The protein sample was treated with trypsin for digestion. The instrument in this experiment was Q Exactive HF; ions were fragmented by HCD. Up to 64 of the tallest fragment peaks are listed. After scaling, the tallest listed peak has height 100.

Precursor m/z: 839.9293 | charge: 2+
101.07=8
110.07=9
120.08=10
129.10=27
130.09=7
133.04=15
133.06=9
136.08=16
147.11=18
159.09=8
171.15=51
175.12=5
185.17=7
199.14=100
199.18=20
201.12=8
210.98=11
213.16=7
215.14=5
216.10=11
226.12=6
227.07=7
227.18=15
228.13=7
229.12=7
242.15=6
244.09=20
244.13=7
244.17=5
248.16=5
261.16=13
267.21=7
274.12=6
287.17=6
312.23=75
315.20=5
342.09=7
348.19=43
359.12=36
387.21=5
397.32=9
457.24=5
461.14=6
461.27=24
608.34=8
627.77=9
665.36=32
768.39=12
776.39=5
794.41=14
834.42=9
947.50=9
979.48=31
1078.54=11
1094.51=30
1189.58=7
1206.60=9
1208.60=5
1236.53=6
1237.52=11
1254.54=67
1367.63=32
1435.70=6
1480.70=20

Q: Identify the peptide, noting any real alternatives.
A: VVLLC(cam)DGQEGFLSNK
Confidence: high, 99%

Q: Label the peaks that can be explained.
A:
101.07,Q immonium
120.08,F immonium
129.10,y1-H2O
130.09,y1-NH3
133.04,C(cam) immonium
147.11,y1
171.15,a2
185.17,int. VL-CO
199.14,b2
199.18,int. LL-CO
201.12,int. LS
213.16,int. VL
227.18,int. LL
244.13,y2-NH3
261.16,y2
274.12,int. LC(cam)
312.23,b3
348.19,y3
387.21,int. LLC(cam)
461.14,int. C(cam)DGQ
461.27,y4
608.34,y5
627.77,y11²⁺
665.36,y6
776.39,y7-H2O
794.41,y7
979.48,y9
1094.51,y10
1236.53,y11-H2O
1237.52,y11-NH3
1254.54,y11
1367.63,y12
1480.70,y13